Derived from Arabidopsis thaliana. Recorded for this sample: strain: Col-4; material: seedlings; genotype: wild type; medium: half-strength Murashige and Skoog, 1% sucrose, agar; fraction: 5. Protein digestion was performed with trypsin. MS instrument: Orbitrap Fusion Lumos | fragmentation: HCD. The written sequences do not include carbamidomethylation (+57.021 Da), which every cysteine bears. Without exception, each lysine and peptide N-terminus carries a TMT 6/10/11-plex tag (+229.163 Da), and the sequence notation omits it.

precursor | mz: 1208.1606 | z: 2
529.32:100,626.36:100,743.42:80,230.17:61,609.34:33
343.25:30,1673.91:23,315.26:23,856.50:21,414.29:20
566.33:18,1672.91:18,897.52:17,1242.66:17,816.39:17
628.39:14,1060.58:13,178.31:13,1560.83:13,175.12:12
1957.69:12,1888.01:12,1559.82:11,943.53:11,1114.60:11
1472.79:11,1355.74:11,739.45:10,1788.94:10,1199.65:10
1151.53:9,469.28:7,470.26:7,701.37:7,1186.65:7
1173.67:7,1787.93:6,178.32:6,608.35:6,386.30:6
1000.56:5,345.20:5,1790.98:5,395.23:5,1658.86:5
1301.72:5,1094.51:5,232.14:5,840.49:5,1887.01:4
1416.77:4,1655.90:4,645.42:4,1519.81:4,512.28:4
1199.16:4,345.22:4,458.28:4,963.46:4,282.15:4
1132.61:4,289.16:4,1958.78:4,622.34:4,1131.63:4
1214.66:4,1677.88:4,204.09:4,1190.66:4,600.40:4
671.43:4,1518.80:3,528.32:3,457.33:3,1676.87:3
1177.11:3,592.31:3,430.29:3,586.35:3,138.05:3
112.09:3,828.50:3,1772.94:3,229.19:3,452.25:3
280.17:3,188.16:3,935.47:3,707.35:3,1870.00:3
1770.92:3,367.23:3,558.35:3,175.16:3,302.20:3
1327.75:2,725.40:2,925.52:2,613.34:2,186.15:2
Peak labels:
y1	175.12
y2	232.14
y3	345.22
y6	626.36
y7	739.45
y8	840.49
y9	897.52
y10	1060.58
y11	1173.67
y12	1301.72
y14	1472.79
y15	1559.82
y16	1672.91
y17	1787.93
b1	343.25
b2	414.29
b3	529.32
b4	628.39
b5	743.42
b6	856.50
b7	943.53
b8	1000.56
b9	1114.60
b10	1242.66
b11	1355.74
b12	1518.80
b14	1676.87
b16	1887.01
y5-NH3	512.28
y6-H2O	608.35
y6-NH3	609.34
b5-H2O	725.40
b7-H2O	925.52
b14-H2O	1658.86
b15-NH3	1772.94
b16-NH3	1870.00
a1	315.26
a2	386.30
a4	600.40
a6	828.50
a10	1214.66
a11	1327.75
precursor-H2O²⁺	1199.16
precursor-NH3²⁺	1199.65
internal-PPS	282.15
internal-IPPS	395.23
internal-PPSLG	452.25
immonium R-NH3	112.09
intact tag	230.17
b12 iso1	1519.81
y15 iso1	1560.83
y16 iso1	1673.91
b14 iso1	1677.88
y17 iso1	1788.94
Suggested sequence: LADVDLSGNQLYGTIPPSLGR
Conf.: firm, 99%
Elemental formula: C104[13C]4H176N27[15N]O34
Monoisotopic mass: 2414.3008 Da
Error: +2.4 ppm
Share of listed intensity explained: 77%
Backbone bonds with an ion: 19 of 20
Neutral mass: 2414.307 Da
Order taken from the database: P17-S18